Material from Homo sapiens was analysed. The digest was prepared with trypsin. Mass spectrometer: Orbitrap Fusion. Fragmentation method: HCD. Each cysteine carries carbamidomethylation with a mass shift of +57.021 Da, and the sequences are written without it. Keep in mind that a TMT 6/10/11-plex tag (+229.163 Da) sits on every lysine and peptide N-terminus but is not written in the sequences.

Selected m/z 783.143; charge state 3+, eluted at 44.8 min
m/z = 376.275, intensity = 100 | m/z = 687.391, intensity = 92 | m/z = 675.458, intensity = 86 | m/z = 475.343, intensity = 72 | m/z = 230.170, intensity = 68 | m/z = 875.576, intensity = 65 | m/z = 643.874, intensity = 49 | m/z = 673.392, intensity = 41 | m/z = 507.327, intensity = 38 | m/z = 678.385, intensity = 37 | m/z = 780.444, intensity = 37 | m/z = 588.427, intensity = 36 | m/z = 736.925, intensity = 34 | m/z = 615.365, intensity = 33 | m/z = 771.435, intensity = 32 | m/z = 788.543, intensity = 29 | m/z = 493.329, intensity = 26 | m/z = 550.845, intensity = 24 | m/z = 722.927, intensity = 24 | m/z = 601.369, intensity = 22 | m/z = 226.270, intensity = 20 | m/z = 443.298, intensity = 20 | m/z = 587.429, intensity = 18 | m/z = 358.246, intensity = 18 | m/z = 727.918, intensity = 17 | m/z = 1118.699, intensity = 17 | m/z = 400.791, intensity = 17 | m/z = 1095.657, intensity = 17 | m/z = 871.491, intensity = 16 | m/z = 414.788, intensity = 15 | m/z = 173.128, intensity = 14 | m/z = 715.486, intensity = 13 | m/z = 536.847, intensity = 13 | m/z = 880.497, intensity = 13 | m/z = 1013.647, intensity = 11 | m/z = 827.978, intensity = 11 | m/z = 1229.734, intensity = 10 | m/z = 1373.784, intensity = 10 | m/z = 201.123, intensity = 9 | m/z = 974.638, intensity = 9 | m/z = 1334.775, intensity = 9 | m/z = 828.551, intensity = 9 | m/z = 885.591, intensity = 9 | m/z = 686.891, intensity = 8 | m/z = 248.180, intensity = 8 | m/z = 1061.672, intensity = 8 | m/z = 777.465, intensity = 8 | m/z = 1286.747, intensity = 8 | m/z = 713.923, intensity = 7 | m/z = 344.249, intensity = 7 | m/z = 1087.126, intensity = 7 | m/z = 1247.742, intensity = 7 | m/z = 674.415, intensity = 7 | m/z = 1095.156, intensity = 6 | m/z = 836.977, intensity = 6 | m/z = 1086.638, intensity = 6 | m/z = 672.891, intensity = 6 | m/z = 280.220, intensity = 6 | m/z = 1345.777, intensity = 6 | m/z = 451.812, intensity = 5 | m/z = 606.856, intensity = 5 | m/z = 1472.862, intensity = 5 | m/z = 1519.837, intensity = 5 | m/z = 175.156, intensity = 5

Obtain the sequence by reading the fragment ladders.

The 3+ precursor ion, m/z 783.143, has neutral mass 2346.407 Da.

From the C-terminus, the y series, with water plus one proton (19.018) as its origin:
y1 376.275: +357.257 = K(+229.16)
y2 475.343: +99.068 = V
y3 588.427: +113.084 = L/I
y4 675.458: +87.031 = S
y5 788.543: +113.085 = L/I
y6 875.576: +87.033 = S
y7 974.638: +99.062 = V
y8 1061.672: +87.034 = S
y9 1118.699: +57.027 = G
y10 1247.742: +129.043 = E
y11 1334.775: +87.033 = S
y13 1519.837: +185.062 = a gap, perhaps A + N, or G + Q
Mass difference, last y ion to MH+: 827.58 = residues left unassigned

b-ion series, N-terminus onward, starting at 1.007 (a proton):
b1 587.429: +586.422 = K(+229.16) with the terminal +229.16
b2 715.486: +128.057 = Q
b4 885.591: +170.105 = a gap, perhaps A + V, or G + L/I
b5 1013.647: +128.056 = Q
b7 1229.734: +216.087 = a gap, perhaps D + T, or E + S
b8 1286.747: +57.013 = G
b9 1373.784: +87.037 = S
b10 1472.862: +99.078 = V

Between the cleavages of b 715.486 and y 1519.837, by the precursor mass: 113.10 = L/I
Between the cleavages of b 885.591 and y 1519.837, by the precursor mass: 57.01 = G

Answer: the peptide is KQLGQSEGSVSLSLVK, with calculated mass 2346.409 Da. The ladders do not distinguish L from I.

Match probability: 0.99
Assigned peaks: 376.275 y_1 +K | 475.343 y_2 +V | 588.427 y_3 +L | 675.458 y_4 +S | 788.543 y_5 +L | 875.576 y_6 +S | 974.638 y_7 +V | 1061.672 y_8 +S | 1118.699 y_9 +G | 1247.742 y_10 +E | 1334.775 y_11 +S | 1519.837 y_13 +GQ | 587.429 b_1 +K | 715.486 b_2 +Q | 358.246 b_2(2+) | 414.788 b_3(2+) +L | 885.591 b_4 +G | 443.298 b_4(2+) | 1013.647 b_5 +Q | 507.327 b_5(2+) | 550.845 b_6(2+) +S | 1229.734 b_7 +E | 615.365 b_7(2+) | 1286.747 b_8 +G | 643.874 b_8(2+) | 1373.784 b_9 +S | 687.391 b_9(2+) | 1472.862 b_10 +V | 736.925 b_10(2+) | 780.444 b_11(2+) +S | 836.977 b_12(2+) +L | 880.497 b_13(2+) +S | 606.856 b_7-17(2+) | 678.385 b_9-18(2+) | 727.918 b_10-18(2+) | 771.435 b_11-18(2+) | 827.978 b_12-18(2+) | 871.491 b_13-18(2+) | 1345.777 a_9 | 777.465 p-17(3+) | 173.128 internal-SL-28 | 201.123 internal-SL | 230.170 intact tag